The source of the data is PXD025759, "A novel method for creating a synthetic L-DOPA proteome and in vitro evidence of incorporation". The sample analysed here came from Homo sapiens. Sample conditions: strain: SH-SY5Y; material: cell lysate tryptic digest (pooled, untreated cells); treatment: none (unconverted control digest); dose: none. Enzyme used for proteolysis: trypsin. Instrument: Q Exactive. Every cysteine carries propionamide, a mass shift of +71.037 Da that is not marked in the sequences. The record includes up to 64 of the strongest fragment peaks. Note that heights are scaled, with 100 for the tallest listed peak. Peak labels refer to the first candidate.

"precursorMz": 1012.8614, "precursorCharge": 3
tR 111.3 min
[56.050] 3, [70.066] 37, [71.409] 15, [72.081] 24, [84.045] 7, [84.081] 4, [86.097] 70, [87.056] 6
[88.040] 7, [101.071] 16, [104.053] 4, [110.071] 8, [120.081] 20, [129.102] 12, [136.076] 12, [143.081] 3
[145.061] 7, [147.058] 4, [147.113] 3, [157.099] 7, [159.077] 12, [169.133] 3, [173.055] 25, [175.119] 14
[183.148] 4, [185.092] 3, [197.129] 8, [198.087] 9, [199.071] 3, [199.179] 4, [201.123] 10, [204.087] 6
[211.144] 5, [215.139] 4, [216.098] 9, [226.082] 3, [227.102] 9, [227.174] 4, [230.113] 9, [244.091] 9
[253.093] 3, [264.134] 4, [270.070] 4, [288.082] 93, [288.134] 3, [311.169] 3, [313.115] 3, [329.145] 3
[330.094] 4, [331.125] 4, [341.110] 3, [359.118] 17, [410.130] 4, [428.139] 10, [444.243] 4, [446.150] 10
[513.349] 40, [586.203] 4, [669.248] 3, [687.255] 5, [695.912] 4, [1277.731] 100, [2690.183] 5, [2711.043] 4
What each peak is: y1 175.119; y4 513.349; y11 1277.731; y12++ 695.912; b2 173.055; b3 288.082; b4 359.118; b5 446.150; b3-H2O 270.070; b4-H2O 341.110; b5-H2O 428.139; b7-H2O 586.203; b8-H2O 687.255; a1 88.040; a2 145.061; a4 331.125; int(AS) 159.077; int(LP-CO) 183.148; int(TL-H2O) 197.129; int(ASG-H2O) 198.087; int(LL-CO) 199.179; int(LP) 211.144; int(TL) 215.139; int(ASG) 216.098; int(LL) 227.174; int(GN[Deamidated]A) 244.091; int(CI) 288.134; imm P 70.066; imm E-H2O 84.045; imm K-NH3 84.081; imm L/I 86.097
Top hit: DGN[Deamidated]ASGTTLLEALDCILPPTRPTDKPLR
Conf.: 90%
Mods: deamidation on N3
Calculated mass: 3035.5598 Da
Mass error: +0.9 ppm
Share of listed intensity explained: 70%
Bond coverage: 8 of 27
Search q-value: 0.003
Measured neutral mass: 3035.562 Da
Order taken from the database: D1-G2, G6-I16, P18-D24, K25-L27